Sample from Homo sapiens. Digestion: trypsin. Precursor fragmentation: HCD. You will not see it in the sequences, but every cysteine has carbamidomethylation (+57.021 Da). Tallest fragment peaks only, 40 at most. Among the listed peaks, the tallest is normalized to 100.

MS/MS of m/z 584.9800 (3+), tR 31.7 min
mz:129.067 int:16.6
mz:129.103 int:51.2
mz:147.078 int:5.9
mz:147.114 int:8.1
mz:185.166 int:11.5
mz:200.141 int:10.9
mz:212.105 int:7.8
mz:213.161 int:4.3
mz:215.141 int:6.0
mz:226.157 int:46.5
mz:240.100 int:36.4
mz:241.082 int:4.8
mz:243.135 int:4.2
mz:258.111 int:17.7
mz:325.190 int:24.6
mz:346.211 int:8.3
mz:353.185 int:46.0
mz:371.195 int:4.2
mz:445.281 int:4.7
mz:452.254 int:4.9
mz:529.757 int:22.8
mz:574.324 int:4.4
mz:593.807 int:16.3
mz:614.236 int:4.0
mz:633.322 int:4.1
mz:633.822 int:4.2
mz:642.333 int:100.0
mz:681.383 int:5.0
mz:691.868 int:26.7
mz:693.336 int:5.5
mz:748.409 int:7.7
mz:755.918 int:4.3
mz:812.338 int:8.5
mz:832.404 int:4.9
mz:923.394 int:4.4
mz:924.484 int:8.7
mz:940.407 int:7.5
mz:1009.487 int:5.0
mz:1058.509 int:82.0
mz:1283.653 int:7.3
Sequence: EQIVPKPEEEVAQ[+0.9840]KK - medium / QEIVNRVQNPRDER - very low
The fragments do not clearly separate these candidates.
Neutral mass: 1751.918 Da
Matched peaks (best match):
mz:129.067 int:16.6 = ?
mz:129.103 int:51.2 = ?
mz:147.078 int:5.9 = ?
mz:147.114 int:8.1 = y1
mz:185.166 int:11.5 = ?
mz:200.141 int:10.9 = ?
mz:212.105 int:7.8 = ?
mz:213.161 int:4.3 = ?
mz:215.141 int:6.0 = ?
mz:226.157 int:46.5 = ?
mz:240.100 int:36.4 = b2-H2O
mz:241.082 int:4.8 = b2-NH3
mz:243.135 int:4.2 = ?
mz:258.111 int:17.7 = b2
mz:325.190 int:24.6 = ?
mz:346.211 int:8.3 = ?
mz:353.185 int:46.0 = b3-H2O
mz:371.195 int:4.2 = b3
mz:445.281 int:4.7 = ?
mz:452.254 int:4.9 = b4-H2O
mz:529.757 int:22.8 = ?
mz:574.324 int:4.4 = ?
mz:593.807 int:16.3 = y10++
mz:614.236 int:4.0 = ?
mz:633.322 int:4.1 = ?
mz:633.822 int:4.2 = y11-NH3++
mz:642.333 int:100.0 = y11++
mz:681.383 int:5.0 = ?
mz:691.868 int:26.7 = y12++
mz:693.336 int:5.5 = ?
mz:748.409 int:7.7 = y13++
mz:755.918 int:4.3 = ?
mz:812.338 int:8.5 = ?
mz:832.404 int:4.9 = ?
mz:923.394 int:4.4 = ?
mz:924.484 int:8.7 = ?
mz:940.407 int:7.5 = ?
mz:1009.487 int:5.0 = ?
mz:1058.509 int:82.0 = ?
mz:1283.653 int:7.3 = y11